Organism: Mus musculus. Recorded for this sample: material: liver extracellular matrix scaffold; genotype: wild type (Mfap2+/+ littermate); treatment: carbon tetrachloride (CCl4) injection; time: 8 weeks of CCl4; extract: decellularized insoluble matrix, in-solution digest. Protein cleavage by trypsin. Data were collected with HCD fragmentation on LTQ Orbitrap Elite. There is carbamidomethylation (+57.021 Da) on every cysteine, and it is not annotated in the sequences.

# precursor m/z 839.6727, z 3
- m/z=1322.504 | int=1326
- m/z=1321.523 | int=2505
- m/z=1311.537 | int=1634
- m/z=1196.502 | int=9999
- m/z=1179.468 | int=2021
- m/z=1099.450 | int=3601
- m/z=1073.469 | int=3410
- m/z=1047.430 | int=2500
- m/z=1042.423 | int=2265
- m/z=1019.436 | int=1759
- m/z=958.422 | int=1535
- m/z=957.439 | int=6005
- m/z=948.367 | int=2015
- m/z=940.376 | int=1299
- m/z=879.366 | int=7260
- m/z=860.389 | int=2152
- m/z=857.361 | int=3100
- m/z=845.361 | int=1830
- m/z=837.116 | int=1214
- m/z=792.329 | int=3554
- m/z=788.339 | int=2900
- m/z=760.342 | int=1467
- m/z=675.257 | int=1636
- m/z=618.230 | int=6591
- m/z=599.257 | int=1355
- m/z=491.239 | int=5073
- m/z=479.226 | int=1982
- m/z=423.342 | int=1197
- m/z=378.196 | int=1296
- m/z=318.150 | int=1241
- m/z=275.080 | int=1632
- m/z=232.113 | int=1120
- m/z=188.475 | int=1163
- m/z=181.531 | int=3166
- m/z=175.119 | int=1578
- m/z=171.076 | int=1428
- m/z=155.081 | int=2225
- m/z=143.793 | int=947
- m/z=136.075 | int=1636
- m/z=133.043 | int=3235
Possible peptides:
  GRCEN[+0.9840]GLCVCNPGYSGEDCGVR (prob. 0.95)
Theoretical neutral mass: 2515.9937 Da
Explained intensity: 63%
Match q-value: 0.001
Stretches of unproven order: G1-N5, C10-N11, G16-D18, C19-V21
Assigned peaks:
y11	1196.502
y8	879.366
b5	618.230
y4	491.239
y10	1099.450
y7	792.329
immonium C(cam)	133.043
b7	788.339
b11	1321.523
b9	1047.430
y9	1042.423
int. PG	155.081
y11-NH3	1179.468
b8	948.367
a9	1019.436
immonium Y	136.075
b6	675.257
int. CN	275.080
y1	175.119
a7	760.342